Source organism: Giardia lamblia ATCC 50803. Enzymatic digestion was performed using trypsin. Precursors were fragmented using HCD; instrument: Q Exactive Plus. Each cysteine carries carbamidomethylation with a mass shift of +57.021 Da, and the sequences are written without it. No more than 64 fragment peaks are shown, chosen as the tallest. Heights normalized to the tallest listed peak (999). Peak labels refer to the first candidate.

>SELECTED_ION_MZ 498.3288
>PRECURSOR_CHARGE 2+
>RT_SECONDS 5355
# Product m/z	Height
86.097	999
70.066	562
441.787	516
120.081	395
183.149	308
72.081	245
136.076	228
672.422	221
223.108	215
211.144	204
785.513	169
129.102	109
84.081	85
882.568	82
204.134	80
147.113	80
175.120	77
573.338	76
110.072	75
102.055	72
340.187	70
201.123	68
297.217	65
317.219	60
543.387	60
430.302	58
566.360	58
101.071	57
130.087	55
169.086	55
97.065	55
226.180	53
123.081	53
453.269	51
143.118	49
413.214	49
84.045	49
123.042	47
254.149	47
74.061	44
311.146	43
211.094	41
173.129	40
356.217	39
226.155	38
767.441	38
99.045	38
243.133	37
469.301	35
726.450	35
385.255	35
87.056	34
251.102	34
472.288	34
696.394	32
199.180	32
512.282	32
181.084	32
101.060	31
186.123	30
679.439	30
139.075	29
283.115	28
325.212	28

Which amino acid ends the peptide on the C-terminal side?
That is lysine (K).

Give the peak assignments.
147.113,y1+
204.134,y2+
317.219,y3+
430.302,y4+
543.387,y5+
672.422,y6+
785.513,y7+
882.568,y8+
441.787,y8++
211.144,b2+
453.269,b4+
566.360,b5+
679.439,b6+
129.102,y1-H2O+
130.087,y1-NH3+
186.123,y2-H2O+
183.149,a2+
243.133,internal LE
340.187,internal PLE
356.217,internal LEI
469.301,internal LEIL
70.066,P immonium
84.045,E-H2O immonium
84.081,K-NH3 immonium
86.097,L/I immonium
102.055,E immonium

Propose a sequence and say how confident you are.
{"LPLEILLGK": "almost certain"}

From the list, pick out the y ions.
y1, y2, y3, y4, y5, y6, y7 and y8.

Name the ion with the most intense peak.
m/z: 86.097 | Ion: L/I immonium | Description: the immonium ion of leucine or isoleucine